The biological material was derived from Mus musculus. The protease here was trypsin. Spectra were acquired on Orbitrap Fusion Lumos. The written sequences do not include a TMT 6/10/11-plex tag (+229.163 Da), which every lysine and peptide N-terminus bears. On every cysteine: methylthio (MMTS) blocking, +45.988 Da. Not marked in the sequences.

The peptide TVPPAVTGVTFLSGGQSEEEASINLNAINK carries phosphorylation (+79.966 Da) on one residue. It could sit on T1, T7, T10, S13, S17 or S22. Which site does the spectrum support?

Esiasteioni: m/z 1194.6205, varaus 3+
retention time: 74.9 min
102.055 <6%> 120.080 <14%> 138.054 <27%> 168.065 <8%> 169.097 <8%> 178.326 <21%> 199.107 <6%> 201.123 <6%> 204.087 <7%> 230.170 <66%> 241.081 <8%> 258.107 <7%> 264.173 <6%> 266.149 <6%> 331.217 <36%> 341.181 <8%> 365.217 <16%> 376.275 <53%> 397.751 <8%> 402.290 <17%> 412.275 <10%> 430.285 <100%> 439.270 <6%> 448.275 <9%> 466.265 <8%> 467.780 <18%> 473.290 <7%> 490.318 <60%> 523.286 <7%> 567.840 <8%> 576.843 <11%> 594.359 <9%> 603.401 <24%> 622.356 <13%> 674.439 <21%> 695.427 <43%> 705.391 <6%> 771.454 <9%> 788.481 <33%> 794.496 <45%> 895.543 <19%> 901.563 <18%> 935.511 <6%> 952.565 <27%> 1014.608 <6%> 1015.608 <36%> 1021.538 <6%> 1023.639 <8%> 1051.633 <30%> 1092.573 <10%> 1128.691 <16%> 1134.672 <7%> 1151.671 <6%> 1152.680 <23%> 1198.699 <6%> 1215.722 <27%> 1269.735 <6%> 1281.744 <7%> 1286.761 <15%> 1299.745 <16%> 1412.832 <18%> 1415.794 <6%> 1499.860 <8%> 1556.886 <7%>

Agreement with b13 at 1499.860 and b14 at 1556.886 is found for S17 but not for S13. Checked against y9 at 1215.722, y10 at 1286.761 and y11 at 1415.794: S17 fits, no fit for S22. Looking at b10 at 1152.680, b11 at 1299.745 and b12 at 1412.832, the match is with S17, not with T10. The position is S17, as in TVPPAVTGVTFLSGGQS(ph)EEEASINLNAINK.

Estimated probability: 98%
Ions assigned: y1 376.275, y2 490.318, y3 603.401, y4 674.439, y5 788.481, y6 901.563, y7 1015.608, y8 1128.691, y9 1215.722, y10 1286.761, y11 1415.794, b1 331.217, b2 430.285, b5 695.427, b6 794.496, b7 895.543, b8 952.565, b9 1051.633, b10 1152.680, b11 1299.745, b12 1412.832, b13 1499.860, b14 1556.886, y2-NH3 473.290, y5-NH3 771.454, y9-NH3 1198.699, y10-NH3 1269.735, b2-H2O 412.275, b10-H2O 1134.672, b11-H2O 1281.744, a2 402.290, a9 1023.639, int. PA 169.097, int. VT 201.123, int. PPA 266.149, int. VPPA 365.217, int. PPAVT 466.265, int. PPAVTG 523.286, imm(E) 102.055, imm(F) 120.080, cleaved tag 230.170